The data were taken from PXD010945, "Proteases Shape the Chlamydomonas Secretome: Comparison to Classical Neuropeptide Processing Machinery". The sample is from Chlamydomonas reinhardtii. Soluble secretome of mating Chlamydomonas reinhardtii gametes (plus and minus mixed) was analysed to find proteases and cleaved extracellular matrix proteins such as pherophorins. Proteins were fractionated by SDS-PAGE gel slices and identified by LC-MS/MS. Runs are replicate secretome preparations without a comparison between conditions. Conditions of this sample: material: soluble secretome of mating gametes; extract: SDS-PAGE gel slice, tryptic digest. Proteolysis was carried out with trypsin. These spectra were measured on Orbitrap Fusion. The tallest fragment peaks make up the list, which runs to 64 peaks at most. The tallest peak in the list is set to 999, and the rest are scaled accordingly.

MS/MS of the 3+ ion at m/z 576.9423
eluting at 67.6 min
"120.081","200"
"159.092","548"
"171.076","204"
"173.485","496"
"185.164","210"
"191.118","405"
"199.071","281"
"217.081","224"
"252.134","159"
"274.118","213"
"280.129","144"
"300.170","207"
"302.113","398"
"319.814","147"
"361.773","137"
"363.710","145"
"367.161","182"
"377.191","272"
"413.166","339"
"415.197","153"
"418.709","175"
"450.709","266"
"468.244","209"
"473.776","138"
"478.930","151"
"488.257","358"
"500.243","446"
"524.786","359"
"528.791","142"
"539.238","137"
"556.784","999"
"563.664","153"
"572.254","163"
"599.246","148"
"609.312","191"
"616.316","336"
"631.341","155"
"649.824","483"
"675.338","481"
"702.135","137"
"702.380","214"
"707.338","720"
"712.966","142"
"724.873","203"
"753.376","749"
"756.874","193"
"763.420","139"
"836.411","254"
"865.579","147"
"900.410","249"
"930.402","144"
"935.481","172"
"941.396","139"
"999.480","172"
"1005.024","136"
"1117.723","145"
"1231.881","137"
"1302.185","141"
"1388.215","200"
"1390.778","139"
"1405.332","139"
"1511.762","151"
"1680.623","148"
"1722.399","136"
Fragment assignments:
mz,ion
488.257,y4
616.316,y5 +Q
753.376,y6 +H
377.191,y6++
900.410,y7 +M(+15.99)
450.709,y7++
999.480,y8 +V
500.243,y8++
556.784,y9++ +L
649.824,y10++ +W
707.338,y11++ +D
756.874,y12++ +V
217.081,b2 +ES
836.411,y7-CH4SO
418.709,y7-CH4SO++
935.481,y8-CH4SO
468.244,y8-CH4SO++
524.786,y9-CH4SO++
675.338,y11-CH4SO++
724.873,y12-CH4SO++
199.071,b2-H2O
413.166,b4-H2O
599.246,b5-H2O
274.118,int. DW-CO
300.170,int. WL
302.113,int. DW
415.197,int. DWL
159.092,immonium W
Likeliest peptide: ESVDWLVM(+15.99)HQANQR
Assignment confidence: high
Other possibilities: none
Calculated mass: 1727.8050 Da
Mass error: +0.1 ppm
Matched intensity: 61%
Bonds covered: 9 of 13
Source protein: beta-ketoacyl-[acyl-carrier-protein] synthase III (CHLRE_04g216950v5, A0A2K3DTB8)
Residues: 292-305
Taxon: Chlamydomonas reinhardtii
Observed mass: 1727.805 Da